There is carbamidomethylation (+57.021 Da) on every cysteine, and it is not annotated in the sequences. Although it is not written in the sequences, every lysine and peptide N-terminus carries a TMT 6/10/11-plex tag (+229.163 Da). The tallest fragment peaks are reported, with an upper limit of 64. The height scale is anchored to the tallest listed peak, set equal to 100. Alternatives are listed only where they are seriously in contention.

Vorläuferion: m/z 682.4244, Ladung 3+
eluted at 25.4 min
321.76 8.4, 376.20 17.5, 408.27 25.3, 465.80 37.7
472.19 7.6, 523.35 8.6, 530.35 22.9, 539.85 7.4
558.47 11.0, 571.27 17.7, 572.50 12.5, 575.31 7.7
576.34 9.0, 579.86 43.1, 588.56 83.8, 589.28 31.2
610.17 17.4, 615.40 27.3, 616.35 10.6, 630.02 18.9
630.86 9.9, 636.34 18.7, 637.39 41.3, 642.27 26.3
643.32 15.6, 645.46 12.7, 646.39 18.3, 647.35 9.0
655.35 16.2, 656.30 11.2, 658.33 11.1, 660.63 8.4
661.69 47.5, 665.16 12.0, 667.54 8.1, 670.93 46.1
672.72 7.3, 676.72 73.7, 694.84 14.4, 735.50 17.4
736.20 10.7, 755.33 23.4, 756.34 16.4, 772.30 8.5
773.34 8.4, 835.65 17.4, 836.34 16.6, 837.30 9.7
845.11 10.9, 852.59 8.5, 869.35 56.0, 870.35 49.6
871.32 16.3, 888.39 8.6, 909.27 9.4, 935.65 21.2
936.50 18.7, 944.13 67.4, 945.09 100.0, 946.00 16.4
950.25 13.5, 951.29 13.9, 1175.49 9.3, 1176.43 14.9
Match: NLTLTDLQSPKK
Estimated probability: 0.45
Alternatives: -
Ions assigned: 376.20 [y1], 523.35 [y5^2+], 530.35 [a3 or y10^3+], 558.47 [b3], 579.86 [y6^2+], 637.39 [y7^2+], 676.72 [p-H2O^3+], 772.30 [b5], 835.65 [b11^2+]

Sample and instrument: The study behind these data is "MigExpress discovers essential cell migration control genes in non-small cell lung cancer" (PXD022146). The sample was sourced from Homo sapiens. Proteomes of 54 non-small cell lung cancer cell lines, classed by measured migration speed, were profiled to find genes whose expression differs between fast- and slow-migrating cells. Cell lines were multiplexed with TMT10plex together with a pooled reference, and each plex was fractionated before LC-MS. Peptides were generated by digestion with trypsin. Fragmentation was carried out by CID, with Orbitrap Fusion Lumos as the instrument. Fragments were measured at unit resolution, so match them within 0.5 m/z.